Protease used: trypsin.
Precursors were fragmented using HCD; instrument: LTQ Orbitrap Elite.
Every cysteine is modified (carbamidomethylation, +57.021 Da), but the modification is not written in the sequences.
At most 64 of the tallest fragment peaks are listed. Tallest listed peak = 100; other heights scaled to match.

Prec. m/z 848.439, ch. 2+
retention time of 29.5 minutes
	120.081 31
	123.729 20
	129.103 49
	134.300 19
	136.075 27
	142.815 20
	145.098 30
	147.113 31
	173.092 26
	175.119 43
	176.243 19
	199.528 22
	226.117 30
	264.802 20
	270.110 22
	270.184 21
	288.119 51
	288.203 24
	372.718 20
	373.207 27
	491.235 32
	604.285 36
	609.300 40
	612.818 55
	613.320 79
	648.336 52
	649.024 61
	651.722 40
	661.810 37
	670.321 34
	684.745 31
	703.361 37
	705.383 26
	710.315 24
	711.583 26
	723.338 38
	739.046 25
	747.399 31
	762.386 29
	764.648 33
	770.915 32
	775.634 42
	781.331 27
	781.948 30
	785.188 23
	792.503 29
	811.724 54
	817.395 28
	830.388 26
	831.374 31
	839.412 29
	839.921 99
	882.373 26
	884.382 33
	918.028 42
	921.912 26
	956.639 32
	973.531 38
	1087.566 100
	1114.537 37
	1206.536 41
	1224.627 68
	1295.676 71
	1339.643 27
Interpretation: ATDIAHNCGLQQVLR
P(correct): 90%
PTMs: only the fixed ones
Calculated monoisotopic mass: 1694.8522 Da
Explained intensity: 34%
Residues the ladder does not order: A1-T2, C8-V13
Peaks accounted for:
145.098 a2
173.092 b2
175.119 y1
270.110 b3-H2O
288.119 b3
288.203 y2
609.300 b6
612.818 y10^2+
613.320 y10^2+ 13C
648.336 y11^2+
723.338 b7
762.386 y13^2+
839.921 precursor-NH3^2+
973.531 y8
1087.566 y9
1224.627 y10